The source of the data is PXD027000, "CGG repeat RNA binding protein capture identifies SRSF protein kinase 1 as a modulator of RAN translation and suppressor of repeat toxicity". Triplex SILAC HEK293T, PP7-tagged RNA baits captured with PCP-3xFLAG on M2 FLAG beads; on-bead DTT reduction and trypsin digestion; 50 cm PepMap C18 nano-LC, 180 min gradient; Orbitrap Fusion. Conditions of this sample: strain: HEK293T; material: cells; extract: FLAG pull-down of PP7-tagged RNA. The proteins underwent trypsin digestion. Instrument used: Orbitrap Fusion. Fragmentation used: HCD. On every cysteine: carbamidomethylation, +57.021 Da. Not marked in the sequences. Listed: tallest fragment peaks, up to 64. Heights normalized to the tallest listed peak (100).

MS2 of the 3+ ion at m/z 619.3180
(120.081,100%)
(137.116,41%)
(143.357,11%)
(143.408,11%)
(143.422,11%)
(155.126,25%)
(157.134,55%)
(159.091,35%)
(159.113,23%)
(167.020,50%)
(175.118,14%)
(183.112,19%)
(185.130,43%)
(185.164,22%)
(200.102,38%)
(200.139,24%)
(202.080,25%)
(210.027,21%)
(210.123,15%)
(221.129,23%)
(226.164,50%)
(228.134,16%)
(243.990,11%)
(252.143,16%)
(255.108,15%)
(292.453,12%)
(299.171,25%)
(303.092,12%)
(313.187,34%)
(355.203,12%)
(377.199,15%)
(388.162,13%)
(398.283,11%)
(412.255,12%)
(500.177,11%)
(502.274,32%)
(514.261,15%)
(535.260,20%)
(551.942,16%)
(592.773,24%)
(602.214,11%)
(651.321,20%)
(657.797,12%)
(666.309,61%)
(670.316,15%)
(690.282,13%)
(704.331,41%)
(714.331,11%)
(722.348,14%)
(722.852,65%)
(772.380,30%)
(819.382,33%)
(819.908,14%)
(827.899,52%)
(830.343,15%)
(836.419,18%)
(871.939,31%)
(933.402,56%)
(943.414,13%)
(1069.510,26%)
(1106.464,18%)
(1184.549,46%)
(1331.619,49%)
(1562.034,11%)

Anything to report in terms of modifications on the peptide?
Yes. Present: a heavy SILAC label on K8 and a heavy SILAC label on K16.

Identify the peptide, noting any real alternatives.
LAQVIFDK[Label:13C(6)15N(2)]NDSDFEAK[Label:13C(6)15N(2)]
Est. probability: 99%

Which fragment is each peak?
y1 +K[Label:13C(6)15N(2)] = 155.126; y2 +A = 226.164; y3 +E = 355.203; y4 +F = 502.274; y6 +SD = 704.331; y8 +ND = 933.402; y9 +K[Label:13C(6)15N(2)] = 1069.510; y9(2+) = 535.260; y10 +D = 1184.549; y10(2+) = 592.773; y11 +F = 1331.619; y11(2+) = 666.309; y12(2+) +I = 722.852; y13(2+) +V = 772.380; y14(2+) +Q = 836.419; y15(2+) +A = 871.939; b2 +LA = 185.130; b3 +Q = 313.187; b4 +V = 412.255; y1-H2O = 137.116; y11-NH3(2+) = 657.797; y12-NH3(2+) = 714.331; y14-NH3(2+) = 827.899; a2 = 157.134; internal-AQ = 200.102; internal-QV-CO = 200.139; internal-QV = 228.134; internal-DK[Label:13C(6)15N(2)] = 252.143; internal-AQV = 299.171; imm F = 120.081

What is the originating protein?
Ubiquitin-associated protein 2 (UBAP2, Q5T6F2), residues 41 to 56.